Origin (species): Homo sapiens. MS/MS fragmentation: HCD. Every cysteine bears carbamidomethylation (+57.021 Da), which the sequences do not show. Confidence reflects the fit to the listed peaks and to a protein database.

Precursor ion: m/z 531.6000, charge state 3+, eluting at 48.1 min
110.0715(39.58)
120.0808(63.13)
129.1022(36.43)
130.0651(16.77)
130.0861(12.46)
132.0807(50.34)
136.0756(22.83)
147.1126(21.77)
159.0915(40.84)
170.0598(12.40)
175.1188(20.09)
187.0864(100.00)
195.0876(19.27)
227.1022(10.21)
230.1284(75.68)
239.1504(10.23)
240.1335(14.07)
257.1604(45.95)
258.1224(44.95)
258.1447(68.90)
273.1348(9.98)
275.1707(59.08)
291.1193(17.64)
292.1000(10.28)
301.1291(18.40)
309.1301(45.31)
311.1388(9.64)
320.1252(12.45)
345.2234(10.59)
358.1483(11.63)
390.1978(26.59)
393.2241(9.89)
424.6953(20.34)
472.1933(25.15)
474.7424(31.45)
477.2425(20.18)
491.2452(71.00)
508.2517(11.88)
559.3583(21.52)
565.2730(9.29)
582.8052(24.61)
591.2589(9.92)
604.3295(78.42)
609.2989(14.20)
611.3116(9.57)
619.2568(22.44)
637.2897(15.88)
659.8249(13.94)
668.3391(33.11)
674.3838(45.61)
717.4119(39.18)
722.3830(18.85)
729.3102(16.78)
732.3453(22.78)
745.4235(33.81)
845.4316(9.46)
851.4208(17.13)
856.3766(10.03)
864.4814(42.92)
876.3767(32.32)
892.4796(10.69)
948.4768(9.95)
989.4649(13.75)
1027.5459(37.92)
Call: AWNGHYFILTDQK (0.99)
Elemental formula: C75H105N19O20
Monoisotopic mass: 1591.7783 Da
Precursor mass error: -0.1 ppm
Explained intensity: 68%
Backbone bonds with an ion: 11 of 12
Taxon: Homo sapiens
Measured neutral mass: 1591.778 Da
Order not fixed by the main ion series: A1-W2
Ions assigned: imm(H) (110.0715); imm(F) (120.0808); y1-H2O (129.1022); y1-NH3 (130.0861); imm(Y) (136.0756); y1 (147.1126); imm(W) (159.0915); y3-NH3(2+) (187.0864); internal GH (195.0876); a2 (230.1284); y2-H2O (257.1604); b2 (258.1224); y2-NH3 (258.1447); internal WN-CO (273.1348); y2 (275.1707); internal WN (301.1291); internal NGH (309.1301); internal YF (311.1388); internal WNG (358.1483); y3 (390.1978); internal NGHY (472.1933); y4 (491.2452); y9(2+) (582.8052); y5 (604.3295); y10(2+) (611.3116); y11(2+) (668.3391); y6 (717.4119); b6 (729.3102); y7 (864.4814); b7 (876.3767); b8 (989.4649); y8 (1027.5459)